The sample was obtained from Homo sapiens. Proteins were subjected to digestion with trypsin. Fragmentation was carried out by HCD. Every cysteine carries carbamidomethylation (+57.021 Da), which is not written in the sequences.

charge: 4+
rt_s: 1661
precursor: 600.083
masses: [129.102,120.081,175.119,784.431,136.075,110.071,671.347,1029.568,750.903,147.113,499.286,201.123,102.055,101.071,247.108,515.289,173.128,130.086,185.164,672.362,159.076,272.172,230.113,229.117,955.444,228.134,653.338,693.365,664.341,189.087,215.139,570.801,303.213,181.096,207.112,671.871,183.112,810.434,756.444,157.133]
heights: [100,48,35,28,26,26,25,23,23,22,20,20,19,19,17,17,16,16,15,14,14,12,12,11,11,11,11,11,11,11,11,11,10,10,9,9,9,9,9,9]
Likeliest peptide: VREAQSLISAAIEPDKKEEKR
Certainty: strong, 90%
Formula: C102H177N31O35 | Protein: Serine/arginine-rich splicing factor 11 (SRSF11, Q05519) | Taxon: Homo sapiens
Fragment ions: b2-NH3++ (120.081), y1 (175.119), b7 (784.431), b6 (671.347), y8 (1029.568), y13++ (750.903), immonium E (102.055), immonium Q (101.071), y8++ (515.289), y5-NH3 (672.362), int(SAA) (230.113), b6-H2O (653.338), y9-H2O++ (570.801), y2 (303.213), y11++ (671.871)